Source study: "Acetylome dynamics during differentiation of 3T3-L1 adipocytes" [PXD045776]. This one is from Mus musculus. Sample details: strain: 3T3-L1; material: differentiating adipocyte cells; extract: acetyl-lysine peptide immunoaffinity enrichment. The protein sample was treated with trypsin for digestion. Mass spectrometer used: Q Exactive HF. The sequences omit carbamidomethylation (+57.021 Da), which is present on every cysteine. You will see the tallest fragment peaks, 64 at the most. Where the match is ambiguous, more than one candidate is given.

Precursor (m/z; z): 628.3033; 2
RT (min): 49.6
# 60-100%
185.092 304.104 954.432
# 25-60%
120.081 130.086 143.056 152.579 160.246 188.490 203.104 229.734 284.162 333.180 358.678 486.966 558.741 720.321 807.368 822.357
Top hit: TTVFSCNLGEK
Conf.: 99%
PTMs: only the fixed ones
Formula: C53H86N14O19S
Precursor error: +0.5 ppm
Backbone bonds with an ion: 5 of 10
Protein's organism: Mus musculus
Precursor neutral mass: 1254.592 Da
Stretches of unproven order: C6-L8, G9-K11
Ion assignments:
333.180  y(3) +GEK
720.321  y(6) +CNL
807.368  y(7) +S
954.432  y(8) +F
203.104  b(2) +TT
130.086  y(1)-NH3
185.092  b(2)-H2O
284.162  b(3)-H2O
120.081  immonium F